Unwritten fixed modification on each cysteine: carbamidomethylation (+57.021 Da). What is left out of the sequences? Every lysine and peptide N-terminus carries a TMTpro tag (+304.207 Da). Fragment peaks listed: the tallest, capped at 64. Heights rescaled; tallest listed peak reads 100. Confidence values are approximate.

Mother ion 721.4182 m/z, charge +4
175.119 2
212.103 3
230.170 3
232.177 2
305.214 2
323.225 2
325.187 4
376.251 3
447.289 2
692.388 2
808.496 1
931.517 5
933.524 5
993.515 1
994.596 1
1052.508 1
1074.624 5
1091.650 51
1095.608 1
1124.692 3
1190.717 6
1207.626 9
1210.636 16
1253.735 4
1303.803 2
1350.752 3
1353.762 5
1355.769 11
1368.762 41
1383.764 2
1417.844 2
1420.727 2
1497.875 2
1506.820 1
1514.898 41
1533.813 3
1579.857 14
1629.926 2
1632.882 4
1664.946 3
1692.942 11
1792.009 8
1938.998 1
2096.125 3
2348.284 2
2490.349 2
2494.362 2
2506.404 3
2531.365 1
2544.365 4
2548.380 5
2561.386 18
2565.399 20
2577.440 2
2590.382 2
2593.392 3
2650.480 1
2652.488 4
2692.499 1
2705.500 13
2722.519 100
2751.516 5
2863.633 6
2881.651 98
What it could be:
1. AASGTKEDPNLVPSVSNKR	99%
PTMs: only the fixed ones | Chemical formula: C106[13C]21H215N29[15N]6O39 | Share of listed intensity explained: 36% | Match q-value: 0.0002 | Species: Rattus norvegicus | Residues the ladder does not order: S3-T5, S14-V15, S16-K18
Peak identities:
1091.650  y7
1368.762  b8
1514.898  y11
1579.857  b10
1692.942  b11
1792.009  b12
1190.717  y8
1074.624  y7-NH3
325.187  int(PNL)
1253.735  b7
1124.692  b6
1664.946  a11
376.251  b1
1350.752  b8-H2O
175.119  y1
1303.803  y9
447.289  b2
305.214  cleaved tag
1629.926  y12
692.388  b5
1497.875  y11-NH3
1417.844  y10
808.496  y4
994.596  y6

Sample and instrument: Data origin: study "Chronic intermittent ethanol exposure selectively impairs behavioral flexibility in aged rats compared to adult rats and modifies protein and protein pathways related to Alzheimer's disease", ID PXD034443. Organism(s): Rattus norvegicus. The sample: material: hippocampus; time: aged (70 weeks old at start); tmt mix: ethanol gavage and water gavage rats; fraction: 8. Protease for the digest: trypsin. Spectra from Q Exactive HF.